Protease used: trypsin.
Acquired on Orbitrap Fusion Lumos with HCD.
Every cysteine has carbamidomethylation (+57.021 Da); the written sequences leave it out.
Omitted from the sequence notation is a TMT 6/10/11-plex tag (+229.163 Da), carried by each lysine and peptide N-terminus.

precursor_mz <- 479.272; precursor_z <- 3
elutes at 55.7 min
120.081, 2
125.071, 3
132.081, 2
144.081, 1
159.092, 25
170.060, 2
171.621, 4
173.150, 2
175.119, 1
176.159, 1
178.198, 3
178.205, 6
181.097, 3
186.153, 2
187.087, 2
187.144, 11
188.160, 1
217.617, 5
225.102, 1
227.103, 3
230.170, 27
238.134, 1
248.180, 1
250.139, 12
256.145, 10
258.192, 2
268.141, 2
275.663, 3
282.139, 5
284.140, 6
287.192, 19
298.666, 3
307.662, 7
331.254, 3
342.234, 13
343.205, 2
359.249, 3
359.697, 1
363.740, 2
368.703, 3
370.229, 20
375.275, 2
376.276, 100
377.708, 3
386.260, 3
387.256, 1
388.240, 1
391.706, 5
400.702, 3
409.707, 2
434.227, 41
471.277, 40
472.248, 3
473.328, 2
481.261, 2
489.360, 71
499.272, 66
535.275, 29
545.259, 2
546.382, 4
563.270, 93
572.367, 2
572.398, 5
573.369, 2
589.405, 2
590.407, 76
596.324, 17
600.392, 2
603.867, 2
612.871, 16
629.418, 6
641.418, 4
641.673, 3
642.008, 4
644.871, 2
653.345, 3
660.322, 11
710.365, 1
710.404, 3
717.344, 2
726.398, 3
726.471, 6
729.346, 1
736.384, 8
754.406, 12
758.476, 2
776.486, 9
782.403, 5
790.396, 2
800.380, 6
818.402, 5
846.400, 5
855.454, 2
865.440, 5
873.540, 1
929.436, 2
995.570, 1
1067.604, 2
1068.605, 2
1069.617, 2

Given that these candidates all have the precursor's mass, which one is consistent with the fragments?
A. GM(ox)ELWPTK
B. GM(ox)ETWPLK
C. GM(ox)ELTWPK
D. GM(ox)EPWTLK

Answer: D
Matched fragment ions of the b and y series: 5 for A, 6 for B, 6 for C and 10 for D.

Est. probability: 99%
Peak assignments: 376.276: y1, 489.360: y2, 590.407: y3, 776.486: y4, 873.540: y5, 287.192: b1, 434.227: b2, 563.270: b3, 660.322: b4, 846.400: b5, 359.249: y1-NH3, 572.398: y3-H2O, 758.476: y4-H2O, 370.229: b2-CH4SO, 499.272: b3-CH4SO, 545.259: b3-H2O, 596.324: b4-CH4SO, 782.403: b5-CH4SO, 929.436: b6-H2O, 535.275: a3, 818.402: a5, 227.103: int EP, 256.145: int PW-CO, 284.140: int PW, 159.092: imm W, 230.170: tag ion